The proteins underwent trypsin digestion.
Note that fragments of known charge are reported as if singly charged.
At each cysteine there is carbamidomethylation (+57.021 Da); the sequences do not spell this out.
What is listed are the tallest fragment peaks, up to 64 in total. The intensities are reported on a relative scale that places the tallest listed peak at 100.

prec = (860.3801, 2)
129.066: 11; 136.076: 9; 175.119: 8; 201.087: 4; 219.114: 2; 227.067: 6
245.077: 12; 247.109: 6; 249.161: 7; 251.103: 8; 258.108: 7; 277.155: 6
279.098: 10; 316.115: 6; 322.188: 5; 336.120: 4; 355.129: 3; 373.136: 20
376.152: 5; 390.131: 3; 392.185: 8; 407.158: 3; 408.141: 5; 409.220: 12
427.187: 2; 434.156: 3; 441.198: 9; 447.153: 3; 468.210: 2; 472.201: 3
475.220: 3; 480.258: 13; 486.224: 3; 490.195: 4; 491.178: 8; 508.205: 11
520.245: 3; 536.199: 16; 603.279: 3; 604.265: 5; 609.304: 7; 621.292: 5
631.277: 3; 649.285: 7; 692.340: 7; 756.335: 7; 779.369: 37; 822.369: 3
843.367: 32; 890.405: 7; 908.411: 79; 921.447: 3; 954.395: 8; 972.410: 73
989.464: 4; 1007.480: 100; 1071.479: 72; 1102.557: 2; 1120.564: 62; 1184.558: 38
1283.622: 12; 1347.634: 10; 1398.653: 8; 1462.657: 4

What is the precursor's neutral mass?
By the relation M = (m/z − 1.00728) × 2, M is 1718.746 Da.

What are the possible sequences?
GAEDYLVESM[Oxidation]EASFR [0.99]

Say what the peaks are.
{"y1": 175.119, "y2": 322.188, "y3": 409.220, "y4": 480.258, "y5": 609.304, "y6": 756.335, "y7": 843.367, "y8": 972.410, "y9": 1071.479, "y10": 1184.558, "y11": 1347.634, "y12": 1462.657, "b2": 129.066, "b3": 258.108, "b4": 373.136, "b5": 536.199, "b6": 649.285, "y6-64": 692.340, "y7-64": 779.369, "y8-64": 908.411, "y8-18": 954.395, "y9-64": 1007.480, "y10-64": 1120.564, "y11-64": 1283.622, "y12-64": 1398.653, "b4-18": 355.129, "b6-18": 631.277, "a5": 508.205, "a6": 621.292, "internal AE": 201.087, "internal ED-18": 227.067, "internal ED": 245.077, "internal YL-28": 249.161, "internal DY-28": 251.103, "internal YL": 277.155, "internal DY": 279.098, "internal AED": 316.115, "internal EDY-18": 390.131, "internal DYL": 392.185, "internal EDY": 408.141, "imm. Y": 136.076}